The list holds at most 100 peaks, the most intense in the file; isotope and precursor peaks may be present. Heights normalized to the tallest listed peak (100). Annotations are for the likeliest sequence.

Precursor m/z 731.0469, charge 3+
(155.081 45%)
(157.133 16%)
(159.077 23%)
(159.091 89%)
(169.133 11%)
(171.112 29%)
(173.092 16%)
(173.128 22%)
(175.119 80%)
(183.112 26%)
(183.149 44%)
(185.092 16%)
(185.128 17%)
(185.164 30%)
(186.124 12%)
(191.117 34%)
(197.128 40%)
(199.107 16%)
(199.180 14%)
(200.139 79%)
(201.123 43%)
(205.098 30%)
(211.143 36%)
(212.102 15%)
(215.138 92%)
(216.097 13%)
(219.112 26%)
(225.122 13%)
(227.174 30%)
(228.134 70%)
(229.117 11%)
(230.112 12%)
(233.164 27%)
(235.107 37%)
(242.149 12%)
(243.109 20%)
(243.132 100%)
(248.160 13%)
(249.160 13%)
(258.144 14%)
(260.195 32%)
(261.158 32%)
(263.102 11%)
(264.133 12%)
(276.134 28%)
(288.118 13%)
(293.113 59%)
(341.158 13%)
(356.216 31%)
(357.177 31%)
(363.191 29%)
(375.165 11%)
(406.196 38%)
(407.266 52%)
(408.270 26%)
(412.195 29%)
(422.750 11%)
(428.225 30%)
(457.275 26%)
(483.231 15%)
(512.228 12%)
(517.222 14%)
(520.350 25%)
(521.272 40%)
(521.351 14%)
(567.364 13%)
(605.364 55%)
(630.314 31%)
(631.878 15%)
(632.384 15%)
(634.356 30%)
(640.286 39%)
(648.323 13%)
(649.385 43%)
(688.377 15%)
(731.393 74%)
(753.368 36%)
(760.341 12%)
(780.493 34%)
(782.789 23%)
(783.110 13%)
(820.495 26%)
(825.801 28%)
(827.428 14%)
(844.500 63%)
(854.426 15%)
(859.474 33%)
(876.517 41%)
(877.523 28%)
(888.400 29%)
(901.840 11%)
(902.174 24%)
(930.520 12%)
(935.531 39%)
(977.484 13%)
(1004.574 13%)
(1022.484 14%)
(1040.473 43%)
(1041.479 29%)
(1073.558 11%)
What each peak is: a2 (200.139), b2 (228.134), y2 (260.195), b3 (375.165), y3 (407.266), y3 13C (408.270), b4 (512.228), y4 (520.350), y4 13C (521.351), b5 (640.286), y5 (649.385), b6 (753.368), b7 (854.426), y7-NH3 (859.474), y7 (876.517), y7 13C (877.523), y8 (1004.574), b9-H2O (1022.484), b9 (1040.473), b9 13C (1041.479)
Candidates, best first:
#1 NIM[Oxidation]HQITADFQNLEIFLK (prob. 99%)
Modified residues: oxidation on M3
Molecular formula: C99H155N25O29S
Precursor error: +2.1 ppm
Cleavages seen: 13 of 17
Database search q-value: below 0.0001
Protein match: ATP synthase subunit delta, chloroplastic (atpD, A0T0F0)
Position in protein: 26-43
Taxon: Phaeodactylum tricornutum
Measured neutral mass: 2190.119 Da
Order taken from the database: N1-I2, A8-D9, N12-L13, L17-K18

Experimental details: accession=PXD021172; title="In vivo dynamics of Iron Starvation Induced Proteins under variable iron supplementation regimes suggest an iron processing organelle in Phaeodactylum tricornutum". Taxonomy: Phaeodactylum tricornutum. Experimental condition: material: cells. Protein cleavage by trypsin. Instrument = Q Exactive Plus.